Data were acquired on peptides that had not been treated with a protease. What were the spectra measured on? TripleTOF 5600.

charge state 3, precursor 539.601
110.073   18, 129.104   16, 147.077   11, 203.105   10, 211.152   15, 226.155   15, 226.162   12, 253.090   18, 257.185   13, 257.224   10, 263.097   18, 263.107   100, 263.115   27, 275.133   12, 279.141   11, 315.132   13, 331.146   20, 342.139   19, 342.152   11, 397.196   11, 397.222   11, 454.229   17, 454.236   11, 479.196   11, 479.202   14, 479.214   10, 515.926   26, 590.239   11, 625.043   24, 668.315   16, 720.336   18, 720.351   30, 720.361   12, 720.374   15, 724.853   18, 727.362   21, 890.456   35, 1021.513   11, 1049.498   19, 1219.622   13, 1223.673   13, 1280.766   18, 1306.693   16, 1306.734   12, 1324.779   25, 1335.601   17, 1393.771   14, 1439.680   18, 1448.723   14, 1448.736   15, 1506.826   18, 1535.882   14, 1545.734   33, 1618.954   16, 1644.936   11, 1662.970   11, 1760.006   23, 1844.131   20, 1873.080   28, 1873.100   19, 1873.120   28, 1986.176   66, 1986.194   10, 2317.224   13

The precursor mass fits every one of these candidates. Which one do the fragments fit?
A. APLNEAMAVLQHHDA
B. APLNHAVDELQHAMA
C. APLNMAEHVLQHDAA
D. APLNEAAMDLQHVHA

Option A. Ion types: b and y; matched: 9 for A, 5 for B, 6 for C and 5 for D.

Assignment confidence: 0.99
Ions assigned: y3+ +HDA (342.14); y4+ +H (479.20); y6+ +LQ (720.34); y8+ +AV (890.46); y12+ (1335.60); y12++ (668.32); y13+ +L (1448.72); y13++ (724.85); y14+ +P (1545.73); y14+++ (515.93); y5-NH3+ (590.24); immonium H (110.07)